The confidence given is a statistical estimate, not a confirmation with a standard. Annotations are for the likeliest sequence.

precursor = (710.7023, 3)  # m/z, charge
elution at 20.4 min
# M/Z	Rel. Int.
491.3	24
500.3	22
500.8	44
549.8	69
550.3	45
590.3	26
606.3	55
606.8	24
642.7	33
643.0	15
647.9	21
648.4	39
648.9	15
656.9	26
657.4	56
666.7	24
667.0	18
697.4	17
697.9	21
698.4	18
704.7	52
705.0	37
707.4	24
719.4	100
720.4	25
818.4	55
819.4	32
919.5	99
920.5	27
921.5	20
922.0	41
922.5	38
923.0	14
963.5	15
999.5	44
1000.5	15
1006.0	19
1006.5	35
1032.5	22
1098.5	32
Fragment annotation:
- 590.3: y6
- 719.4: y7 +E
- 818.4: y8 +V
- 919.5: y9 +T
- 1032.5: y10 +I
- 999.5: b9
- 500.3: b9(2+)
- 1098.5: b10 +V
- 549.8: b10(2+)
- 606.3: b11(2+) +I
- 656.9: b12(2+) +T
- 922.0: b17(2+)
- 1006.5: b19(2+) +PA
- 697.4: b13-H2O(2+)
- 704.7: precursor-H2O(3+)
- 720.4: y7 isotope
- 819.4: y8 isotope
- 920.5: y9 isotope
- 1000.5: b9 isotope
Peptide: LGTREPDTEVITVEKSSPAT
P(correct): 90%
Monoisotopic mass: 2129.0852 Da; Backbone bonds with an ion: 8 of 19; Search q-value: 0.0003; Species: Homo sapiens; Specificity: one end was not made by the enzyme

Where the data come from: Sample from Homo sapiens. Conditions of this sample: material: neural retina; clinical group: healthy (no visual impairment). The peptides result from digestion with chymotrypsin. Acquired on timsTOF Pro 2. Fragment tolerance: 0.5 m/z.